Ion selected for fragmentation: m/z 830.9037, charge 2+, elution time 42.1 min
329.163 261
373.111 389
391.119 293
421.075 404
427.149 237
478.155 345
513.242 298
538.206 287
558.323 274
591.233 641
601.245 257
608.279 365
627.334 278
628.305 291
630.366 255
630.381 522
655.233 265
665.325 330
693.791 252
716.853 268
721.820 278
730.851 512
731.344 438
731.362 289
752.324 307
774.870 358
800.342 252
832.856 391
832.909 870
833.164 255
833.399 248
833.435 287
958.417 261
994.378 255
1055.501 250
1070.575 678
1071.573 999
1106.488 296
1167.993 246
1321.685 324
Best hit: LSMGSDPTNQIDALAK (likely)
Measured neutral mass: 1659.793 Da
Interpreted peaks: 591.233 (b6) | 628.305 (y12-NH3²⁺) | 630.381 (y6) | 665.325 (y13²⁺) | 730.851 (y14²⁺) | 1070.575 (y10)

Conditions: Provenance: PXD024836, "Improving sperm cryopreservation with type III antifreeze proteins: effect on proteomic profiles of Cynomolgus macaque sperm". The study asks how antifreeze protein III (AFP III) protects cynomolgus macaque sperm during cryopreservation. Sperm proteomes of three groups were compared: fresh sperm, sperm frozen-thawed without AFP III, and sperm frozen-thawed with 0.1 µg/ml AFP III. The sample: organism: Macaca fascicularis; material: sperm. The proteins were cleaved with trypsin. The instrument used was timsTOF Pro.